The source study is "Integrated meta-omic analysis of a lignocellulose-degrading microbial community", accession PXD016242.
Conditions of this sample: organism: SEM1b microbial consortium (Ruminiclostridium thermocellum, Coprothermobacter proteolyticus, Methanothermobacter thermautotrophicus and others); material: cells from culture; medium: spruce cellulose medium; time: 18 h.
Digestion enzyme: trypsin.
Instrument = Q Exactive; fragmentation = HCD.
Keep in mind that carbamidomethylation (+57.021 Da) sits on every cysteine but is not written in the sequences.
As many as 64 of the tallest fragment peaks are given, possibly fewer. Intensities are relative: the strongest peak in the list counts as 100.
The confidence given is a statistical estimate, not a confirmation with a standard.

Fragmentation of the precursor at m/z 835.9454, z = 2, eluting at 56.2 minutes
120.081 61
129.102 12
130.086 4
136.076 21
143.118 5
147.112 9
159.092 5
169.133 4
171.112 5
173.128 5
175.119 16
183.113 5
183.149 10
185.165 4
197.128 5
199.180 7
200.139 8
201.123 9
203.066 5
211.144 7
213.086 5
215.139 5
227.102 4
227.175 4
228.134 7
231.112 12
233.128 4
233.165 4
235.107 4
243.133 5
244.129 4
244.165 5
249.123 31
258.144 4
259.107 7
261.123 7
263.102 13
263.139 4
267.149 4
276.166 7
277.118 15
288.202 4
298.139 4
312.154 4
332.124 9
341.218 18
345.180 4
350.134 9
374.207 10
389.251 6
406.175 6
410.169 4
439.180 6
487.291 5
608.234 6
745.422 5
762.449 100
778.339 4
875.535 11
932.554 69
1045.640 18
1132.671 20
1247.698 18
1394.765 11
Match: EFFN(deam)SLGIPYLITR, confident
Modifications: deamidation on N4; Molecular formula: C80H119N17O22; Calculated monoisotopic mass: 1669.8716 Da; Explained intensity: 80%; Backbone bonds with an ion: 10 of 13; Protein match: Proline--tRNA ligase (proS, O26708); Order taken from the database: E1-F2, P9-L11
Matched peaks: {"120.081": "immonium F", "136.076": "immonium Y", "143.118": "internal-LG-28", "171.112": "internal-LG", "173.128": "internal-SL-28", "175.119": "y1", "183.113": "internal-SL-18", "183.149": "internal-IP-28", "197.128": "internal-IT-18", "199.180": "internal-LI-28", "201.123": "internal-SL", "203.066": "internal-N(deam)S", "211.144": "internal-IP", "215.139": "internal-IT", "227.175": "internal-LI", "233.128": "internal-PY-28", "235.107": "internal-FN(deam)-28", "249.123": "a2", "258.144": "internal-SLG", "259.107": "b2-18", "261.123": "internal-PY", "263.102": "internal-FN(deam)", "276.166": "y2", "277.118": "b2", "332.124": "internal-FN(deam)S-18", "350.134": "internal-FN(deam)S", "374.207": "internal-IPY", "389.251": "y3", "406.175": "b3-18", "410.169": "internal-FFN(deam)", "487.291": "internal-IPYL", "608.234": "b5-18", "745.422": "y6-17", "762.449": "y6", "778.339": "b7-18", "875.535": "y7", "932.554": "y8", "1045.640": "y9", "1132.671": "y10", "1247.698": "y11", "1394.765": "y12"}